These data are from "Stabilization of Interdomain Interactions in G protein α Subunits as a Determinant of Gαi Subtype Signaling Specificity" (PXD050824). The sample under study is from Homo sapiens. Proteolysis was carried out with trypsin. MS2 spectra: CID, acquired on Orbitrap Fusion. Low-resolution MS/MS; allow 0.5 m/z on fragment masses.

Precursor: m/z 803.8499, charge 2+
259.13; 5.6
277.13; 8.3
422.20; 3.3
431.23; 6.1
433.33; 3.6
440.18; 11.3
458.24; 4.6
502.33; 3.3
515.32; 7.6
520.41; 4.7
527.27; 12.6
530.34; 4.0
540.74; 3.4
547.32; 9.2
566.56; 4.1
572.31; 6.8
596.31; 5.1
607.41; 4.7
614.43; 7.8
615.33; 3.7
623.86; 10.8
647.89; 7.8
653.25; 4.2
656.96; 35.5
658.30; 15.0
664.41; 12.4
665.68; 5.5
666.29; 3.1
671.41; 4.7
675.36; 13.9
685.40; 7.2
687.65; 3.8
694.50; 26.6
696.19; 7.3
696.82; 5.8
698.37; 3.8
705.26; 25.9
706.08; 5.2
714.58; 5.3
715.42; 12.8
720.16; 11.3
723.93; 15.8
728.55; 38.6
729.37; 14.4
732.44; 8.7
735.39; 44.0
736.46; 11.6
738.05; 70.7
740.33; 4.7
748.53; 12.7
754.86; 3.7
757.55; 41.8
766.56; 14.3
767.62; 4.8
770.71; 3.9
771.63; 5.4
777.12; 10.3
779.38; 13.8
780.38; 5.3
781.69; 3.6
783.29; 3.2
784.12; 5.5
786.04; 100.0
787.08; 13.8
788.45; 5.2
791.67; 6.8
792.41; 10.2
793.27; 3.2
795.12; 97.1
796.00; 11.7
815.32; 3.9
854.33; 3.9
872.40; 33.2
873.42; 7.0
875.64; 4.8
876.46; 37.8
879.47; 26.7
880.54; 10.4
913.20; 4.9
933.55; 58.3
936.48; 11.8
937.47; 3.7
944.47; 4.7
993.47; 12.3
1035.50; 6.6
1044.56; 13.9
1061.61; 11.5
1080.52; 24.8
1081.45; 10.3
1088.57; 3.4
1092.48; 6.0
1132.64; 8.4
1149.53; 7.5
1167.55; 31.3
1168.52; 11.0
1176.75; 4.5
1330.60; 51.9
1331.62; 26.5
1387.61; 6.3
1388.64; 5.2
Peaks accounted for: 277.13 -> y_4+; 440.18 -> y_5+; 527.27 -> y_6+; 671.41 -> y_8+; 728.55 -> y_9+; 815.32 -> y_10+; 872.40 -> y_11+; 1035.50 -> y_12+; 1092.48 -> y_13+; 458.24 -> b_4+; 515.32 -> b_5+; 572.31 -> b_6+; 735.39 -> b_7+; 792.41 -> b_8+; 879.47 -> b_9+; 936.48 -> b_10+; 993.47 -> b_11+; 1080.52 -> b_12+; 1167.55 -> b_13+; 1330.60 -> b_14+; 1387.61 -> b_15+; 422.20 -> y_5-H2O+; 596.31 -> y_7-H2O+; 653.25 -> y_8-H2O+; 854.33 -> y_11-H2O+; 795.12 -> p-H2O++; 729.37 -> y_9+ isotope; 736.46 -> b_7+ isotope; 793.27 -> b_8+ isotope; 873.42 -> y_11+ isotope; 880.54 -> b_9+ isotope; 937.47 -> b_10+ isotope; 1081.45 -> b_12+ isotope; 1168.52 -> b_13+ isotope; 1331.62 -> b_14+ isotope; 1388.64 -> b_15+ isotope
Peptide call: [TMT6plex]-GGGGGGYGSGGSSYGSGG
Probability correct: 99%
Modified residues: a TMT 6/10/11-plex tag on the N-terminus
Elemental formula: C62[13C]4H96N19[15N]O27
Backbone bonds with an ion: 12 of 17
Cleavage: one end was not made by the enzyme
Order not fixed by the main ion series: G1-G4, S16-G18